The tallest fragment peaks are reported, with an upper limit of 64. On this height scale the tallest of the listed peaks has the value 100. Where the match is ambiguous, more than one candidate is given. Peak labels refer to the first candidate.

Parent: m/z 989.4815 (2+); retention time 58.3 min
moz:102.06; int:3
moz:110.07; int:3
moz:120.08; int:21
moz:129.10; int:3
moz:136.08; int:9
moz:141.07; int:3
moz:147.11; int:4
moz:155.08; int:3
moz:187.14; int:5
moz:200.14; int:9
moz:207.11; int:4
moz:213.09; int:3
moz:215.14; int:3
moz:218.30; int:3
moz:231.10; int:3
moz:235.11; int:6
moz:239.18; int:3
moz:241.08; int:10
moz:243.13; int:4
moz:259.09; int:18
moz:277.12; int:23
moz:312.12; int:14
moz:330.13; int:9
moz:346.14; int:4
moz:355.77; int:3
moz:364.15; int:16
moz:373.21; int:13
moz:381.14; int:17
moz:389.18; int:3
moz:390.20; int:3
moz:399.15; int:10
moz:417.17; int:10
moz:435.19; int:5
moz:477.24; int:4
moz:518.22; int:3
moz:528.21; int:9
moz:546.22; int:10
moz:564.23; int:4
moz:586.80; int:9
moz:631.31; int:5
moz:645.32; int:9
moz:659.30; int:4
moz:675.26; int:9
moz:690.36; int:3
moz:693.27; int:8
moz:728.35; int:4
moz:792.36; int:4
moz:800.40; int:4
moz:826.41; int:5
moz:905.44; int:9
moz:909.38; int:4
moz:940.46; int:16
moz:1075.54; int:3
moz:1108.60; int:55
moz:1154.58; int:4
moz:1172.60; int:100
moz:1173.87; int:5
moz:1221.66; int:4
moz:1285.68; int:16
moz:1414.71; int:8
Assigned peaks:
y1 147.11
y3 373.21
y6 645.32
y7 792.36
y8 905.44
y10 1075.54
y11 1172.60
y11^2 586.80
y12 1285.68
y13 1414.71
b2 259.09
b3 330.13
b5 564.23
b6 693.27
y1-18 129.10
y11-64 1108.60
y11-18 1154.58
b2-18 241.08
b3-18 312.12
b4-18 399.15
b5-18 546.22
b6-18 675.26
a1 102.06
a2 231.10
int. PG 155.08
int. SF-28 207.11
int. EL-28 215.14
int. SF 235.11
int. EL 243.13
int. FE 277.12
int. SFE-18 346.14
int. SFE 364.15
int. LM(+15.99)Q 389.18
int. FEL 390.20
int. EASF 435.19
int. SFEL 477.24
imm F 120.08
Top candidate: EEASFELPGLLM(+15.99)QGSPEK (high, 99%)
Modified residues: oxidation on M12 | Error: +4.2 ppm | Bond coverage: 11 of 17 | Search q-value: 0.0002 | From protein: Rab11 family-interacting protein 2 (Rab11fip2, G3XA57) | Residues: 62-79 | Taxon: Mus musculus | Observed mass: 1976.948 Da | Residues the ladder does not order: S4-F5, G9-L10, Q13-S15, P16-E17

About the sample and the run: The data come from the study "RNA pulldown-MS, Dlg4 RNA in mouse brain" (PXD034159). The specimen is from Mus musculus. The sample: material: brain lysate; extract: RNA pulldown eluate (biotin elution). The proteins had been digested by trypsin. The instrument was Q Exactive HF.